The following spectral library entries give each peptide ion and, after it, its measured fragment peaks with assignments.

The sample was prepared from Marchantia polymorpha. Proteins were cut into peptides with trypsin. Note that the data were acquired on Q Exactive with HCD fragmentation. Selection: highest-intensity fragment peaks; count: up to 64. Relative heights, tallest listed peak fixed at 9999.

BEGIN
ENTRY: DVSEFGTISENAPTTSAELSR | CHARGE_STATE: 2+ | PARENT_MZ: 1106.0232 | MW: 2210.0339
104.071(1877)
104.553(867)
120.081(940) imm(F)
136.076(1699)
151.466(918)
158.746(880)
173.839(863)
175.119(1009) y1
177.175(893)
187.108(1555) a2
215.104(1800) b2
242.069(989)
248.187(3818)
262.152(1307) y2
287.011(962)
344.773(893)
375.237(1968) y3
413.168(2005) b4-H2O
431.175(1500) b4
504.211(1160)
549.310(1510)
617.290(1452)
635.211(928)
662.339(1019) y6
718.299(1205) b7-H2O
725.794(1000)
939.043(1006)
961.498(9999) y9
1015.853(1111)
1032.521(2900) y10
1146.557(2612) y11
1275.613(1360) y12
1313.285(1111)
1362.660(6323) y13
1363.642(3938)
1364.611(1163)
1475.717(1628) y14
1634.802(1727)
END
Chance of being right: 99%

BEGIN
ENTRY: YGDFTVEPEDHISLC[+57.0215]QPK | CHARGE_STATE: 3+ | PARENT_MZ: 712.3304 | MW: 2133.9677
101.071(418) imm(Q)
102.055(352) imm(E)
110.072(637) imm(H)
115.087(372)
119.049(381)
120.081(1902) imm(F)
129.103(1050) y1-H2O
136.076(9999) imm(Y)
147.076(566)
147.113(302) y1
148.076(289)
173.128(1273) internal TV-CO
185.093(311)
185.165(325)
187.108(828)
193.097(829) a2
201.123(1600) internal TV
221.092(1770) b2
226.155(432) y2-H2O
227.103(309) internal EP
228.134(414)
229.119(443) internal VE
229.155(655)
231.114(382) internal FT-H2O
235.107(896) internal DF-CO
244.165(2079) y2
249.125(435) internal FT
263.102(394) internal DF
264.136(370)
265.119(280)
280.166(550)
296.198(301)
298.176(765)
330.179(367)
336.119(4248) b3
342.130(334) internal PED
346.139(466) internal DFT-H2O
364.151(410) internal DFT
403.159(441)
411.261(696)
455.193(922)
491.763(278) y8++
500.307(1466)
532.253(360) y4
549.275(357) y9++
566.225(357) b5-H2O
592.270(385) internal PEDHI
645.339(283) y5
662.322(5253) y11++
717.838(2035) y12-H2O++
726.842(763) y12++
732.372(1708) y6
776.379(1045) y13++
776.879(1151) y13++ M+1
826.902(1664) y14++
845.453(644) y7
900.440(541) y15++
900.937(667) y15++ M+1
957.944(459) y16++
982.519(399) y8
986.465(562) y17++
986.951(417)
1323.641(1167) y11
1325.619(317)
END
Chance of being right: 99%

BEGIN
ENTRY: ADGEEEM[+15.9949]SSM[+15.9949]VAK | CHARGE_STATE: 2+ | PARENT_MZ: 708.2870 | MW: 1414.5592
100.649(988)
104.071(1688)
107.831(1235)
117.204(1121)
117.651(985)
124.912(1101)
126.983(1177)
128.177(1054)
129.103(2016) y1-H2O
130.087(1355) y1-NH3
141.066(2376)
147.113(4858) y1
159.077(2749) a2
187.072(9999) b2
218.152(4567) y2
220.156(1280)
244.095(5063) b3
300.937(1299)
302.102(1816) internal DGE
316.113(1363) internal GEE
317.221(1805) y3
327.133(1562)
355.126(2861) b4-H2O
373.139(2580) b4
450.242(1889)
454.784(1234)
487.289(1876) y5-CH4SO
574.322(2304) y6-CH4SO
626.274(1478)
638.323(3623) y6
721.354(2514)
785.351(3513) y7
819.271(1466)
850.392(3488)
914.391(4865) y8
915.406(1521)
979.433(3337)
1043.432(3073) y9
END
Chance of being right: 99%

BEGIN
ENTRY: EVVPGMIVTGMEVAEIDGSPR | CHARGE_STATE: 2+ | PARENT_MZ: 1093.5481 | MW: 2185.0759
101.071(820)
104.054(1077) imm(M)
110.072(706)
120.081(1115)
129.103(1083)
136.076(2945)
143.118(860) internal VA-CO
155.082(4132) internal PG
169.098(1080)
171.114(758) internal VA
172.109(1115)
175.119(895) y1
183.114(1073)
197.130(804) internal VP
201.124(4010) a2
211.108(1478) b2-H2O
213.160(635) internal IV
226.120(845)
229.119(7760) b2
255.145(656) y2-NH3
258.128(1081)
272.172(1948) y2
286.122(7464) internal PGM
310.176(686) b3-H2O
328.187(1061) b3
371.212(4675)
383.195(1602)
399.207(8394) internal PGMI
416.226(5875) y4
464.252(1475) b5-H2O
470.280(1674)
498.276(5080) internal PGMIV
514.232(778) y5-NH3
528.246(653)
531.252(2161) y5
581.316(1195)
599.323(2428) internal PGMIVT
613.303(1315) b6
627.321(1515)
644.338(1666) y6
656.340(829)
708.362(655)
726.383(1596) b7
773.375(1649) y7
787.379(866)
844.418(3236) y8
916.436(1383)
920.946(1308) y18-H2O++
929.958(9999) y18++
943.489(2315) y9
979.496(1669) y19++
980.479(912)
1015.488(1093)
1072.528(2724) y10
1203.580(1924) y11
1204.561(941)
1260.590(5693) y12
1262.573(1040)
1361.641(6675) y13
1363.619(1272)
1460.705(3901) y14
1462.677(1052)
1573.764(1351)
1858.859(1232)
END
Chance of being right: 99%